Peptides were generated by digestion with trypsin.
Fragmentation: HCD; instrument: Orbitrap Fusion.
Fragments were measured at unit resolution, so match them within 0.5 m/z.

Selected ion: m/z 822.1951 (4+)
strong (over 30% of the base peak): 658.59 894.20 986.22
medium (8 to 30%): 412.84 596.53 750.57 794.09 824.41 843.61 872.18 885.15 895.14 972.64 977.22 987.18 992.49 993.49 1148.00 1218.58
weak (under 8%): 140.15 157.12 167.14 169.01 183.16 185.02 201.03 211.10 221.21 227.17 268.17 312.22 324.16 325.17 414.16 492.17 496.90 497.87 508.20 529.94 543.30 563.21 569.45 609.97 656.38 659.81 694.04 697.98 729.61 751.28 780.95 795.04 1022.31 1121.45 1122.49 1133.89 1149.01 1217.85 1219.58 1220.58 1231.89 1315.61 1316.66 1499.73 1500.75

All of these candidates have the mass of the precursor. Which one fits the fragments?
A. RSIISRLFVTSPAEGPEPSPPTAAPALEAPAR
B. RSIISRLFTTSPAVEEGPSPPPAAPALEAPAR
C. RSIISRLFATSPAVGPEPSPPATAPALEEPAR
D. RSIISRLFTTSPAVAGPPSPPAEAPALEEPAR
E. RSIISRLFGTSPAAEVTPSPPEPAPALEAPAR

It is E, RSIISRLFGTSPAAEVTPSPPEPAPALEAPAR.

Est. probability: 0.99
Peaks accounted for: b12++ or y13++ = 658.59; y20++ or b19++ = 986.22; b17++ = 894.20; b15++ = 794.09; b22++ or y24-H2O++ = 1148.00; b16++ = 843.61; y10 = 992.49; y12 or b11 = 1218.58; b17-H2O++ = 885.15; y10 13C = 993.49; y8++ = 412.84; y8 = 824.41; b17+++ = 596.53; y15++ = 750.57; y10++ = 496.90; b13++ = 694.04; y15 = 1499.73; y4 = 414.16; y15 13C = 1500.75; y5 = 543.30; y6 = 656.38; y11 = 1121.45; y11 13C = 1122.49